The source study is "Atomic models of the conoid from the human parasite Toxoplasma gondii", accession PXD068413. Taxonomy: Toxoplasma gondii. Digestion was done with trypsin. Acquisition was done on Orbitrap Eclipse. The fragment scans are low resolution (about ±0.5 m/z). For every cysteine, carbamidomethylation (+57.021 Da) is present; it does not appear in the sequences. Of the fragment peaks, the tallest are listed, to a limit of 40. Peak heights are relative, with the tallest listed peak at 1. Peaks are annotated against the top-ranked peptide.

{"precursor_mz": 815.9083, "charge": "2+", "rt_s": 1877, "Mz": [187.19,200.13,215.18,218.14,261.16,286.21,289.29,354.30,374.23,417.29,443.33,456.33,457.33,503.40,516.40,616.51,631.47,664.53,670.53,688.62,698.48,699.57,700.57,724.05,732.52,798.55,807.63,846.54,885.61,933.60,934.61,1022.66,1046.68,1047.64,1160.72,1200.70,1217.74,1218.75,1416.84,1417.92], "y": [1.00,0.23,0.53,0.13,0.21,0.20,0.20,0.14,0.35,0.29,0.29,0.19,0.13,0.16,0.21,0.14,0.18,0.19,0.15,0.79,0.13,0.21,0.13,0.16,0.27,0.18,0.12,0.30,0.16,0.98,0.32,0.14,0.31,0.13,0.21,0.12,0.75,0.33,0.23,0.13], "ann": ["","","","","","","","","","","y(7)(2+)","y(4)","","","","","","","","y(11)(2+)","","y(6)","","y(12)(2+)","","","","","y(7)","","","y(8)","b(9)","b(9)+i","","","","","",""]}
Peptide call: SPAPQQHWNEPLAR [99%]
PTMs: none | Molecular formula: C72H107N23O21 | Theoretical neutral mass: 1629.8012 Da | Explained intensity: 22% | Cleavages seen: 7 of 13 | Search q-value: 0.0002 | Source protein: Translocation protein SEC62 (TGME49_293570, S8GVG0)